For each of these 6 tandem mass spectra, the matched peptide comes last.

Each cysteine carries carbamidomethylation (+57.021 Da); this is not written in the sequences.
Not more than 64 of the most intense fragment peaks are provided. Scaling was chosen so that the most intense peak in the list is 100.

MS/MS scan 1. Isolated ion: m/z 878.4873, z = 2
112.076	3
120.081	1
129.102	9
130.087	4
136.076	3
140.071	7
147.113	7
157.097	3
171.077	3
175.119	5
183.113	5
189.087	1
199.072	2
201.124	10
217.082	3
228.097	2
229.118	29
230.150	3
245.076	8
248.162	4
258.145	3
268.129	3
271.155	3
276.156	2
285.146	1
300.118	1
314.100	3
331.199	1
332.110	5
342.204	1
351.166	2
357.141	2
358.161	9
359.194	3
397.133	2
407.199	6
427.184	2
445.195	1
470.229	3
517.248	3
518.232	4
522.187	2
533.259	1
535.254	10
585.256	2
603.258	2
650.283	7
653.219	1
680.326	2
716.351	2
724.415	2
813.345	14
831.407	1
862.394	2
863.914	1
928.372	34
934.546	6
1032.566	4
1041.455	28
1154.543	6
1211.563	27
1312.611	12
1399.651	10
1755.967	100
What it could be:
#1 NRFYLQPLPPAAAAAR (confidence 0.90)
Bond coverage: 4 of 15
Taxon: Brachypodium distachyon
Neutral mass: 1754.960 Da
Matched peaks: 120.081 = imm F | 136.076 = imm Y | 175.119 = y1 | 271.155 = b2 | 724.415 = y8 | 934.546 = y10 | 1032.566 = b8 | 1755.967 = p

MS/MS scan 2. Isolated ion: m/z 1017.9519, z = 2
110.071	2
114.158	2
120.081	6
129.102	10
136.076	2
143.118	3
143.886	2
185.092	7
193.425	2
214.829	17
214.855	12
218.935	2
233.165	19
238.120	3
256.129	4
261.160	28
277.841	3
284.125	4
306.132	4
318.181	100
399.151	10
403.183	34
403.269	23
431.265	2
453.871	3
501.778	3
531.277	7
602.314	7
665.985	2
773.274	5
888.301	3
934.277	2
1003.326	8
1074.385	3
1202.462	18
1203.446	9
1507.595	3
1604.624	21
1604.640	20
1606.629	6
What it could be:
#1 IFGLPGEDQMDDDAKPSAE (confidence 0.90)
Bond coverage: 8 of 18
Taxon: Brachypodium distachyon
Neutral mass: 2033.889 Da
Matched peaks: 120.081 = imm F | 185.092 = int(PS) | 233.165 = a2 | 238.120 = int(PSA-H2O) | 256.129 = int(PSA) | 261.160 = b2 | 284.125 = int(PGE) | 306.132 = y3 | 318.181 = b3 | 399.151 = int(PGED) | 403.183 = y4 | 403.269 = a4 | 431.265 = b4 | 531.277 = y5 | 602.314 = y6 | 1507.595 = y14 | 1604.640 = y15

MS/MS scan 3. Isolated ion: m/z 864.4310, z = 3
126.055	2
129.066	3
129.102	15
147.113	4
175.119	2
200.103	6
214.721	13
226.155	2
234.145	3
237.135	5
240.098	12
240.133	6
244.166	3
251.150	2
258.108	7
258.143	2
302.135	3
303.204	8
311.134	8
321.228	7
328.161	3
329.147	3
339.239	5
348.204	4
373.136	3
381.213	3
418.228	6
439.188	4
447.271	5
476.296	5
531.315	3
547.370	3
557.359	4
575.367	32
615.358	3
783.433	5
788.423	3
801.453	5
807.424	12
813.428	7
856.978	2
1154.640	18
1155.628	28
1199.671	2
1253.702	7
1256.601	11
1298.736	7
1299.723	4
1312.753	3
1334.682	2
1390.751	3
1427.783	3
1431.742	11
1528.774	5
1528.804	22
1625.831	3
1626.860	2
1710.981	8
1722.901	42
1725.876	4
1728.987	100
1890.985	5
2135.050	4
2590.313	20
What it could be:
#1 EQAQEDPAPPPPPKESEIELYAR (confidence 0.90)
Bond coverage: 10 of 22
Taxon: Brachypodium distachyon
Neutral mass: 2590.271 Da
Matched peaks: 175.119 = y1 | 240.098 = b2-H2O | 258.108 = b2 | 311.134 = b3-H2O | 328.161 = int(QAQ) | 329.147 = b3 | 373.136 = int(QED) | 439.188 = b4-H2O | 813.428 = y14^2+ | 1334.682 = y11 | 1431.742 = y12 | 1528.804 = y13 | 1625.831 = y14 | 1722.901 = y15 | 1890.985 = y17 | 2135.050 = y19

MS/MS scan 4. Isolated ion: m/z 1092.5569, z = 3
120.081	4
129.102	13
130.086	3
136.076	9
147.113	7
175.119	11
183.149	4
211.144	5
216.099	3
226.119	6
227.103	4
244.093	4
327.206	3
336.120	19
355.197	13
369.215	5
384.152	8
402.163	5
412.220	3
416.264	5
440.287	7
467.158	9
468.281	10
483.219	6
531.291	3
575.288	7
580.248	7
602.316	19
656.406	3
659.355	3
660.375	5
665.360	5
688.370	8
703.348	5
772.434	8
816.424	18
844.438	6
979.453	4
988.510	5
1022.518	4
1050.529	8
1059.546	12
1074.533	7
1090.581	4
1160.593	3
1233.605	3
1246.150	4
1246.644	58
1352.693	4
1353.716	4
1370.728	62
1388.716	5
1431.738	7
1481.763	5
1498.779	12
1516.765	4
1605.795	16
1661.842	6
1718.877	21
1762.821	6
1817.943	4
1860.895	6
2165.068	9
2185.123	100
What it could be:
#1 NEGTVATIGISDHAQGHLGEVVFVELPEAGTK (confidence 0.90)
Bond coverage: 9 of 31
Taxon: Brachypodium distachyon
Neutral mass: 3274.649 Da
Matched peaks: 120.081 = imm F | 129.102 = y1-H2O | 130.086 = y1-NH3 | 147.113 = y1 | 216.099 = a2 | 244.093 = b2 | 384.152 = b4-H2O | 402.163 = b4 | 483.219 = b5-H2O | 602.316 = y6 | 844.438 = y8 | 1050.529 = y20-H2O^2+ | 1059.546 = y20^2+ | 1090.581 = y10 | 1160.593 = y22^2+ | 1352.693 = y26^2+ | 1516.765 = y30^2+

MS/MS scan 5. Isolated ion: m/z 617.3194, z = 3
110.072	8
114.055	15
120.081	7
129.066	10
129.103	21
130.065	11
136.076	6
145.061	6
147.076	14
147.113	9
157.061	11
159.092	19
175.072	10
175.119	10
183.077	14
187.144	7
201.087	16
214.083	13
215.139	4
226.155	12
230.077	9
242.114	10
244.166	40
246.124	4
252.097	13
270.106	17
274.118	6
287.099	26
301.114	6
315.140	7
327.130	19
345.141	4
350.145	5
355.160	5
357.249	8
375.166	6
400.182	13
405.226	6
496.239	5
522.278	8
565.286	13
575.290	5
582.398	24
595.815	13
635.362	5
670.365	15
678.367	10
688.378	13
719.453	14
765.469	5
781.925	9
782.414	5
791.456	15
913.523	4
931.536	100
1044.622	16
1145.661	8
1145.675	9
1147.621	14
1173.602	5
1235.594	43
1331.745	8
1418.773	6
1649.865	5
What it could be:
#1 (+42.01)-ASSGSSWTLPDHPKLPK (confidence 0.99)
Bond coverage: 14 of 16
Taxon: Brachypodium distachyon
Neutral mass: 1848.936 Da
Matched peaks: 110.072 = imm H | 114.055 = b1 | 129.103 = y1-H2O | 145.061 = int(SG) | 147.076 = int(SS-CO) | 147.113 = y1 | 157.061 = int(SS-H2O) | 159.092 = imm W | 175.072 = int(SS) | 183.077 = b2-H2O | 187.144 = int(TL-CO) | 201.087 = b2 | 215.139 = int(TL) | 226.155 = y2-H2O | 244.166 = y2 | 246.124 = int(SW-CO) | 270.106 = b3-H2O | 274.118 = int(SW) | 327.130 = b4-H2O | 345.141 = b4 | 350.145 = int(PDH) | 357.249 = y3 | 375.166 = int(SWT) | 575.290 = int(PDHPK) | 582.398 = y5 | 688.378 = int(PDHPKL) | 719.453 = y6 | 781.925 = y14^2+ | 913.523 = y8-H2O | 931.536 = y8 | 1044.622 = y9 | 1145.675 = y10 | 1331.745 = y11 | 1418.773 = y12 | 1649.865 = y15

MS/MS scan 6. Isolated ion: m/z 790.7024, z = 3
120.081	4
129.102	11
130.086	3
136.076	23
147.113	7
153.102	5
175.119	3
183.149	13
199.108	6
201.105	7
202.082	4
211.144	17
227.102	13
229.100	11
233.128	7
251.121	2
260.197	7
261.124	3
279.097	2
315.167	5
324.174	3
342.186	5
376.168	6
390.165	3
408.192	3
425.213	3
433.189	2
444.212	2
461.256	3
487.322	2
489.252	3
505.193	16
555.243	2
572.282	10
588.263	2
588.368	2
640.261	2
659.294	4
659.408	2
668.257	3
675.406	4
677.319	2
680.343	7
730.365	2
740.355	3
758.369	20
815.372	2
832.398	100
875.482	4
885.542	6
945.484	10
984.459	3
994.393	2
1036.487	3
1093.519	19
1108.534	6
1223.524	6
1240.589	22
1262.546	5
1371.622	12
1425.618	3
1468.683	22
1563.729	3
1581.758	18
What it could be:
#1 GKESGEAVPEYDYLPYFYSR (confidence 0.99)
Bond coverage: 11 of 19
Taxon: Brachypodium distachyon
Neutral mass: 2369.085 Da
Matched peaks: 120.081 = imm F | 136.076 = imm Y | 175.119 = y1 | 183.149 = int(LP-CO) | 199.108 = int(PE-CO) | 211.144 = int(LP) | 227.102 = int(PE) | 233.128 = int(PY-CO) | 261.124 = int(PY) | 279.097 = int(YD) | 315.167 = b3 | 390.165 = int(PEY) | 408.192 = y3-NH3 | 425.213 = y3 | 505.193 = int(PEYD) | 555.243 = int(YDYL) | 572.282 = y4 | 588.263 = b6 | 659.294 = b7 | 668.257 = int(PEYDY) | 740.355 = b8-H2O | 758.369 = b8 | 815.372 = y6-NH3 | 832.398 = y6 | 945.484 = y7 | 984.459 = b10 | 1108.534 = y8 | 1262.546 = b12 | 1425.618 = b13

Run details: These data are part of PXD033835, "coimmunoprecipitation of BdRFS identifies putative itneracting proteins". The sample was taken from Brachypodium distachyon. The study looks for proteins that interact with the Brachypodium distachyon Regulator of Stress and Flowering protein (BdRFS) in healthy leaf tissue. An N-terminally His-SUMO-tagged BdRFS, truncated by its first 45 residues to make it soluble, was used as bait for co-immunoprecipitation, and the eluted proteins were identified by LC-MS/MS. enzyme=trypsin. The measurements were made on Q Exactive HF. Peaks come from MaxQuant's processed lists, in which most multiply charged fragments are given as 1+.